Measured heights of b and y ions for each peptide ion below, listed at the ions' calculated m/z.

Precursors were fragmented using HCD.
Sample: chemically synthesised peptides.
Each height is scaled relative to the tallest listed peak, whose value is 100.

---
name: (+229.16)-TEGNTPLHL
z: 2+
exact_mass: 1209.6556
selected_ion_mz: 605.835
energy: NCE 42
mz: [269.161, 331.218, 382.245, 460.260, 479.298, 517.282, 631.325, 732.373, 829.425, 942.509]
intensity: [100.0, 15.0, 3.0, 24.0, 6.0, 21.0, 75.0, 90.0, 13.0, 28.0]
annotation: ["y2", "b1", "y3", "b2", "y4", "b3", "b4", "b5", "b6", "b7"]

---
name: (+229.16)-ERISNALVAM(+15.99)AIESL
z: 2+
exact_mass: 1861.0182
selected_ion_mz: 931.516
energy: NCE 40
mz: [132.102, 219.134, 359.213, 507.301, 515.314, 556.835, 592.353, 628.398, 665.871, 701.390, 829.473, 900.510, 1013.594, 1112.662, 1183.700]
intensity: [7.0, 9.0, 2.0, 61.0, 4.0, 72.0, 100.0, 1.0, 34.0, 9.0, 3.0, 9.0, 21.0, 11.0, 11.0]
annotation: ["y1", "y2", "b1", "b7^2", "b2", "b8^2", "b9^2", "b3", "b10^2", "b11^2", "b5", "b6", "b7", "b8", "b9"]

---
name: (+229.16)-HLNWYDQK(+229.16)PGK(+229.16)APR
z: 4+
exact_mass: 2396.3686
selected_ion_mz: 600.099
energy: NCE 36
mz: [175.119, 297.682, 367.229, 427.774, 447.291, 480.313, 594.356, 640.028, 670.432, 677.723, 727.946, 741.760, 772.425, 780.435, 809.477, 820.951, 854.541, 902.517, 959.539, 1016.081, 1058.526]
intensity: [46.1, 15.4, 23.1, 23.1, 100.0, 7.7, 30.8, 7.7, 23.1, 7.7, 23.1, 23.1, 15.4, 15.4, 23.1, 7.7, 15.4, 15.4, 15.4, 15.4, 38.5]
annotation: ["y1", "b3^2", "b1", "y6^2", "y8^3", "b2", "b3", "y12^3", "y8^2", "y13^3", "y9^2", "b13^3", "b8^2", "b4", "y10^2", "b9^2", "y6", "y11^2", "y12^2", "y13^2", "b6"]

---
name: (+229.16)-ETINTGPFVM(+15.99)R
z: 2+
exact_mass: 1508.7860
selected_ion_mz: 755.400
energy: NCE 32
mz: [175.119, 359.213, 460.260, 573.345, 665.344, 687.387, 722.365, 788.435, 823.413, 845.457, 937.456, 942.509, 1050.540, 1089.578, 1151.588, 1188.646, 1335.682]
intensity: [40.0, 51.0, 39.0, 34.0, 2.0, 54.0, 6.0, 39.0, 4.0, 100.0, 8.0, 5.0, 5.0, 46.0, 10.0, 27.0, 6.0]
annotation: ["y1", "b1", "b2", "b3", "y5", "b4", "y6", "b5", "y7", "b6", "y8", "b7", "y9", "b8", "y10", "b9", "b10"]

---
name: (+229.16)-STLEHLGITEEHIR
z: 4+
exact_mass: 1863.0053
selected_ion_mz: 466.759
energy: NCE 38
mz: [175.119, 213.135, 277.656, 288.203, 317.202, 342.177, 392.701, 399.221, 402.219, 418.250, 425.262, 449.243, 455.763, 477.754, 484.274, 531.334, 534.296, 540.816, 554.305, 591.340, 602.825, 655.861, 660.377, 683.347, 720.383, 784.395, 797.435, 897.479, 910.520, 954.500, 1067.584]
intensity: [34.0, 21.0, 3.0, 38.0, 9.0, 2.0, 13.0, 75.0, 5.0, 39.0, 42.0, 2.0, 14.0, 5.0, 56.0, 36.0, 2.0, 7.0, 30.0, 3.0, 1.0, 2.0, 100.0, 19.0, 1.0, 38.0, 11.0, 3.0, 1.0, 12.0, 2.0]
annotation: ["y1", "y3^2", "y4^2", "y2", "b1", "y5^2", "y6^2", "b5^2", "y10^3", "b2", "y3", "y7^2", "b6^2", "y8^2", "b7^2", "b3", "y9^2", "b8^2", "y4", "b9^2", "y10^2", "b10^2", "b4", "y5", "b11^2", "y6", "b5", "y7", "b6", "y8", "y9"]

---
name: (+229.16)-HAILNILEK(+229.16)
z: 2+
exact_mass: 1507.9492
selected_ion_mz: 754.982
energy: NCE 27
mz: [367.229, 376.276, 438.266, 505.318, 551.350, 618.402, 664.434, 731.486, 778.477, 845.529, 891.561, 958.613, 1004.645, 1071.698, 1133.688, 1142.735]
intensity: [100.0, 80.0, 81.0, 41.0, 87.0, 55.0, 49.0, 28.0, 35.0, 52.0, 32.0, 66.0, 21.0, 50.0, 27.0, 63.0]
annotation: ["b1", "y1", "b2", "y2", "b3", "y3", "b4", "y4", "b5", "y5", "b6", "y6", "b7", "y7", "b8", "y8"]

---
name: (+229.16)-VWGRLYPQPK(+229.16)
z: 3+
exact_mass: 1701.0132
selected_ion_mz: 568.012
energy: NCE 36
mz: [237.168, 329.239, 349.724, 364.724, 376.276, 421.266, 431.255, 473.328, 502.798, 515.318, 551.324, 565.848, 572.339, 594.359, 615.353, 663.880, 687.398, 698.440, 728.440, 841.525, 861.503, 974.587, 1004.588, 1229.699, 1373.789]
intensity: [6.0, 22.0, 9.0, 22.0, 13.0, 5.0, 2.0, 100.0, 11.0, 8.0, 5.0, 1.0, 4.0, 6.0, 18.0, 2.0, 36.0, 42.0, 2.0, 2.0, 7.0, 4.0, 6.0, 9.0, 1.0]
annotation: ["y2^2", "b1", "y4^2", "b4^2", "y1", "b5^2", "y5^2", "y2", "b6^2", "b2", "b7^2", "y7^2", "b3", "y8^2", "b8^2", "b9^2", "y9^2", "y4", "b4", "b5", "y5", "y6", "b6", "b8", "y9"]

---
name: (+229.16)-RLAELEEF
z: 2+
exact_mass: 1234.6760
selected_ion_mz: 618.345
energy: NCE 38
mz: [166.086, 295.129, 350.221, 386.271, 406.763, 471.285, 499.355, 535.806, 570.393, 699.435, 812.519, 941.562, 1070.604]
intensity: [52.0, 5.0, 74.0, 10.0, 24.0, 100.0, 2.0, 67.0, 4.0, 28.0, 12.0, 23.0, 8.0]
annotation: ["y1", "y2", "b4^2", "b1", "b5^2", "b6^2", "b2", "b7^2", "b3", "b4", "b5", "b6", "b7"]

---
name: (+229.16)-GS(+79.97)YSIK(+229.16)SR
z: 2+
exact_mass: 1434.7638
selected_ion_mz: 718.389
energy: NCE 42
mz: [175.119, 262.151, 287.192, 410.266, 454.190, 491.798, 619.409, 732.493, 819.525, 982.588]
intensity: [100.0, 31.0, 71.0, 4.0, 8.0, 21.0, 23.0, 17.0, 27.0, 29.0]
annotation: ["y1", "y2", "b1", "y5^2", "b2", "y6^2", "y3", "y4", "y5", "y6"]

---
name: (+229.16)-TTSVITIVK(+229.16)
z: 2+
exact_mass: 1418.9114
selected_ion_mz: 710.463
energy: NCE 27
mz: [331.218, 376.276, 432.266, 475.344, 519.298, 588.428, 618.366, 689.476, 731.450, 802.560, 832.498, 901.628, 945.582, 988.660, 1044.650, 1089.708]
intensity: [33.0, 59.0, 20.0, 49.0, 19.0, 22.0, 100.0, 58.0, 46.0, 42.0, 20.0, 12.0, 23.0, 10.0, 21.0, 15.0]
annotation: ["b1", "y1", "b2", "y2", "b3", "y3", "b4", "y4", "b5", "y5", "b6", "y6", "b7", "y7", "b8", "y8"]